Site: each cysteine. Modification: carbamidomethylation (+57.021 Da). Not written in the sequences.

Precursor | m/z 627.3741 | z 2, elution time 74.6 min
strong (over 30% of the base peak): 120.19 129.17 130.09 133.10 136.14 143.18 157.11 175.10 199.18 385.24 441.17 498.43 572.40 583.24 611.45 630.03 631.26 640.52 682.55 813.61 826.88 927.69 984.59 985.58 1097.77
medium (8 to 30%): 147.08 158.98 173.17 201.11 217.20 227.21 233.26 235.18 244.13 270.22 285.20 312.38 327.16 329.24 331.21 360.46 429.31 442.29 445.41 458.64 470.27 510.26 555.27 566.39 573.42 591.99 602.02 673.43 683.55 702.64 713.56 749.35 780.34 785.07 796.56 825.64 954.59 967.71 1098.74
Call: [Carbamyl]-LIGNMALLPLR
ID confidence: 0.90
Mods: carbamylation on the N-terminus
Formula: C56H100N16O14S
Monoisotopic mass: 1252.7326 Da
Intensity explained: 46%
Backbone bonds with an ion: 9 of 10
Protein's organism: Mus musculus
Observed mass: 1252.734 Da
Matched peaks: a(1) at 129.17, b(1) at 157.11, y(1) at 175.10, b(2) at 270.22, b(3) at 327.16, y(3) at 385.24, b(4) at 441.17, y(4) at 498.43, b(5)-NH3 at 555.27, b(5) at 572.40, b(5) isotope at 573.42, y(5) at 611.45, y(6) at 682.55, y(6) isotope at 683.55, y(7)-NH3 at 796.56, y(7) at 813.61, y(8) at 927.69, y(9) at 984.59, y(9) isotope at 985.58, y(10) at 1097.77, y(10) isotope at 1098.74

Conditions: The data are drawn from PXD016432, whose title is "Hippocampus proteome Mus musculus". The origin of the sample is Mus musculus. Proteins were digested with trypsin. Measured on Orbitrap Fusion ETD (HCD). The fragment scans are low resolution (about ±0.5 m/z).